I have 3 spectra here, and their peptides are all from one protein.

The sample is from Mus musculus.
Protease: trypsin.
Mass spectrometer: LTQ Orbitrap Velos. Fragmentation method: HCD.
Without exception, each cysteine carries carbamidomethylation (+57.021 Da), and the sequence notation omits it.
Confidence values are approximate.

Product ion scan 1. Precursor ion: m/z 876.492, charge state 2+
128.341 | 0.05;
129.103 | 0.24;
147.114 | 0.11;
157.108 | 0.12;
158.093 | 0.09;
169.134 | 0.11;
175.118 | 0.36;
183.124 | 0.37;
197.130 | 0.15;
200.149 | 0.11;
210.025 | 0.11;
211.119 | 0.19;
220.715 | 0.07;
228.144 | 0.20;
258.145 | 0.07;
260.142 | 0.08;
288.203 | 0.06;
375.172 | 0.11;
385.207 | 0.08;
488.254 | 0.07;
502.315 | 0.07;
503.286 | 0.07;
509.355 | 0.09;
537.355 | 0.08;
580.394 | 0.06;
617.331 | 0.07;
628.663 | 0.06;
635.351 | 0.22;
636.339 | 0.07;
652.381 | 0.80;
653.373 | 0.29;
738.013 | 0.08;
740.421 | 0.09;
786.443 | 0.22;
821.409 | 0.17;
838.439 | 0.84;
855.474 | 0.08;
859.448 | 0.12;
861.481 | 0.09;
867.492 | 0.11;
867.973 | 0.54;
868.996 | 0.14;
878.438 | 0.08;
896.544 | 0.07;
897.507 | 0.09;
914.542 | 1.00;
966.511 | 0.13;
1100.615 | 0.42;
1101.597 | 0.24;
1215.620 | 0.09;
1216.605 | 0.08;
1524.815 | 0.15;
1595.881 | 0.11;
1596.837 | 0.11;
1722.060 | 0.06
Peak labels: 157.108: y1-H2O; 158.093: y1-NH3; 169.134: internal-PV-CO; 175.118: y1; 197.130: internal-PV; 200.149: a2; 211.119: b2-NH3; 228.144: b2; 288.203: y2; 503.286: y4; 509.355: a5; 537.355: b5; 635.351: b6-NH3; 652.381: b6; 786.443: y7; 821.409: b8-NH3; 838.439: b8; 867.492: prec-H2O++; 867.973: prec-NH3++; 896.544: y8-H2O; 897.507: y8-NH3; 914.542: y8; 1100.615: y10; 1215.620: y11; 1524.815: y14; 1595.881: y15
Best hit: RAPVIDADKPVSSQLR
Conf.: secure

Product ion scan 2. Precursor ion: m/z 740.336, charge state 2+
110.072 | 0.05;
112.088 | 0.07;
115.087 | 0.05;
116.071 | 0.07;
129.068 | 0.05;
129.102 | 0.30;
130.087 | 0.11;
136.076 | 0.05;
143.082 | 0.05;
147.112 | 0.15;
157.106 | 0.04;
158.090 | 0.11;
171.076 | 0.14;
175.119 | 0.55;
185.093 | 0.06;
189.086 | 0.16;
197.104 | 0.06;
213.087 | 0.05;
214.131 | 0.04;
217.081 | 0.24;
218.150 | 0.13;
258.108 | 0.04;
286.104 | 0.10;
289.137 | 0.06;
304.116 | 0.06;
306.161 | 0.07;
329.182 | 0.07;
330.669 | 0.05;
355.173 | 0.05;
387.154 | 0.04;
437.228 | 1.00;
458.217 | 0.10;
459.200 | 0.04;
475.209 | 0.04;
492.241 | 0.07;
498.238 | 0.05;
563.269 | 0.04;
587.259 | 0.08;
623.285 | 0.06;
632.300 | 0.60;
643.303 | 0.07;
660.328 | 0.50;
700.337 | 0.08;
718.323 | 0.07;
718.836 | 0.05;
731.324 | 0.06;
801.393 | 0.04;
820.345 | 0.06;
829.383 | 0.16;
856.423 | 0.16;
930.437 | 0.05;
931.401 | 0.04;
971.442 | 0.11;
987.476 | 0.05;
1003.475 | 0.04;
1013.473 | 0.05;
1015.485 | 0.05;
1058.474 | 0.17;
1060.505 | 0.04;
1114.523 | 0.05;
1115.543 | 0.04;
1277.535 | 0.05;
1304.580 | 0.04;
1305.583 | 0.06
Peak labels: 112.088: R-NH3 immonium; 158.090: y1-NH3; 175.119: y1; 189.086: a2; 214.131: internal-GR; 217.081: b2; 286.104: b3-H2O; 289.137: y2-NH3; 304.116: b3; 306.161: y2; 387.154: b4-H2O; 437.228: y7++; 459.200: b9++; 475.209: y3-NH3; 492.241: y3; 563.269: y4; 623.285: y11-H2O++; 632.300: y11++; 643.303: y5-NH3; 660.328: y5; 731.324: prec-H2O++; 820.345: b8; 856.423: y7-NH3; 971.442: y8-NH3; 1058.474: y9-NH3
Best hit: TDSTSDGRPAWMR
Conf.: secure
Probable co-eluting peptide: RWDELETTTQAK (2+, m/z 739.37): 147.112: y1; 218.150: y2; 458.217: b3; 587.259: b4; 700.337: b5; 829.383: b6; 930.437: b7

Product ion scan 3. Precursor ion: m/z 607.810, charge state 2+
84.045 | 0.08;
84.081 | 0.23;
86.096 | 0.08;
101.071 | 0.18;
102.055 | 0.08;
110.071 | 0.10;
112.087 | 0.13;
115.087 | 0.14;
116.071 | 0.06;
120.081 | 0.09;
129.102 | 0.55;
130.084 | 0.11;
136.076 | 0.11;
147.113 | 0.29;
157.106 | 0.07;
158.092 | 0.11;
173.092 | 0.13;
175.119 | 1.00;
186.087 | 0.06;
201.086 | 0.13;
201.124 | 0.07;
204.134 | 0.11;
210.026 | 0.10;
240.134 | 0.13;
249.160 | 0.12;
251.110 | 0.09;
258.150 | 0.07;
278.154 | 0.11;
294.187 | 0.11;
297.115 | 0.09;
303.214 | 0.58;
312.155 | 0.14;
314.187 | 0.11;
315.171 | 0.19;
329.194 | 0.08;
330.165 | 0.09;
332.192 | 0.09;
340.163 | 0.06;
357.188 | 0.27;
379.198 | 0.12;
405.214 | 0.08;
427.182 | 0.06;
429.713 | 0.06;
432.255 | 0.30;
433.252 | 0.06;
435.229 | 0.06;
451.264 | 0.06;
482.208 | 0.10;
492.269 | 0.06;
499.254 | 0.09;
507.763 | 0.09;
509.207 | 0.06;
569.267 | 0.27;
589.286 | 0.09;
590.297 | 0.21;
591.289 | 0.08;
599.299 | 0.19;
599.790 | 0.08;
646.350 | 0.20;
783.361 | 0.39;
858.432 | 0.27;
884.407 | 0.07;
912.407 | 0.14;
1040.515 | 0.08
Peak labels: 84.045: E-H2O immonium; 84.081: K-NH3 immonium; 102.055: E immonium; 112.087: R-NH3 immonium; 157.106: y1-H2O; 158.092: y1-NH3; 173.092: a2; 175.119: y1; 201.086: b2; 303.214: y2; 312.155: internal-PDV; 329.194: a3; 340.163: b3-NH3; 357.188: b3; 427.182: internal-PDVD; 432.255: y3; 499.254: y8-NH3++; 507.763: y8++; 569.267: b5; 599.299: prec-NH3++; 646.350: y5; 783.361: b7; 858.432: y7; 884.407: a8; 912.407: b8
Best hit: AERPDVDEKR
Conf.: secure

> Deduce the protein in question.
Cytoplasmic dynein 1 heavy chain 1 (Dync1h1, Q9JHU4).